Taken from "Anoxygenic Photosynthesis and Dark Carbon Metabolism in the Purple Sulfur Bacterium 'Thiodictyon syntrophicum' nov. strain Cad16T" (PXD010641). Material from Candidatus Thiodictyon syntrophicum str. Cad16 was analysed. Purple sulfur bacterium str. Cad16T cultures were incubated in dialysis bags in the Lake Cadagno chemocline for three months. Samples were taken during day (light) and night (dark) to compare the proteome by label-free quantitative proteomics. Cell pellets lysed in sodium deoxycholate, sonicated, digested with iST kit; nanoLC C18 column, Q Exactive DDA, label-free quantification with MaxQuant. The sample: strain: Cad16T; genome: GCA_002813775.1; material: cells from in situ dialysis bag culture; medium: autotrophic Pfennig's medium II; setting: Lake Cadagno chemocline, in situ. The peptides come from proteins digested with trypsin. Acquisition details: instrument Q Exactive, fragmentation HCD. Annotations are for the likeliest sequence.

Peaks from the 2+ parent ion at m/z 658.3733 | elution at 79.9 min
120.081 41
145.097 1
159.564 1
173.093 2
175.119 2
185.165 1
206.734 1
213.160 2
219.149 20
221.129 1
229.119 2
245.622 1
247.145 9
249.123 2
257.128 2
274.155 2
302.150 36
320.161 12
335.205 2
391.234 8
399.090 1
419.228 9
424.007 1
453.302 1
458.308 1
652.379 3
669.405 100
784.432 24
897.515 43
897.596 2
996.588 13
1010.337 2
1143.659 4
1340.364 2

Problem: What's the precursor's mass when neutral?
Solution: 1314.732 Da, from (m/z − 1.00728) × 2.

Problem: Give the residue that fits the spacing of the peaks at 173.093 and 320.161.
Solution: Between the peaks lies a gap of 147.068, matching phenylalanine (F), for which the residue mass is 147.068.

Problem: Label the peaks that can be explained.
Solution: 120.08 is F immonium | 145.10 is a2 | 173.09 is b2 | 175.12 is y1 | 185.17 is int(VI-CO) | 213.16 is int(VI) | 219.15 is int(FV-CO) | 221.13 is int(TF-CO) | 229.12 is int(ID) | 247.15 is int(FV) | 249.12 is int(TF) | 302.15 is b3-H2O | 320.16 is b3 | 335.21 is y6++ | 391.23 is a4 | 419.23 is b4 | 458.31 is y4 | 652.38 is y6-NH3 | 669.41 is y6 | 784.43 is y7 | 897.52 is y8 | 996.59 is y9 | 1143.66 is y10

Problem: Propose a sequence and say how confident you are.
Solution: ATFVIDPNGILR
Conf.: 99%

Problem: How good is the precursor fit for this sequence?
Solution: Compared with the calculated m/z (658.3721), the error amounts to +1.9 ppm.

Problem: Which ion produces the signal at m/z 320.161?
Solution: m/z 320.161, ion b3, the first 3 residues (ATF), charge 1+.